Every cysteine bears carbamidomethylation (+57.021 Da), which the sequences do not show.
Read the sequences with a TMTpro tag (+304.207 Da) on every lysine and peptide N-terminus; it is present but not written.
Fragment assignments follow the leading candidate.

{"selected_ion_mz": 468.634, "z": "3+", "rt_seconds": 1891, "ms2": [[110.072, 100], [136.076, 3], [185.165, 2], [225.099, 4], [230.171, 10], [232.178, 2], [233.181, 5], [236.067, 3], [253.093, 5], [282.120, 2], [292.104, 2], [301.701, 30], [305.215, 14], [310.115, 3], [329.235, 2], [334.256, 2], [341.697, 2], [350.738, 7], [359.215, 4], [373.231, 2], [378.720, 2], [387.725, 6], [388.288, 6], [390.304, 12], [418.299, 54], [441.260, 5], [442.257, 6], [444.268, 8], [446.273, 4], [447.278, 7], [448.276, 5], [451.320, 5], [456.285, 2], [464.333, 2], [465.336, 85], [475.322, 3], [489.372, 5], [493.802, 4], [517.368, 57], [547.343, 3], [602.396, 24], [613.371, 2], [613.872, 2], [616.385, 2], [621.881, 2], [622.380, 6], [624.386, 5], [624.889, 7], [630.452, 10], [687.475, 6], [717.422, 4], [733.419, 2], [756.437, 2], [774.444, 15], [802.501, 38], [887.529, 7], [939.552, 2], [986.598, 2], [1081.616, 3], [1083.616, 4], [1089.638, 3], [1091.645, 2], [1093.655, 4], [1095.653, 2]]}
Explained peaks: none
Possible peptides: unknown
Precursor neutral mass: 1402.880 Da

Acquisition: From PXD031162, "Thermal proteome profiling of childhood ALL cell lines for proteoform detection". Taxon: Homo sapiens. Experimental condition: material: cells; health: childhood B cell precursor acute lymphoblastic leukemia; extract: soluble protein after heat treatment; fraction: 57. Proteins were subjected to digestion with trypsin. Instrument: Q Exactive HF, HCD.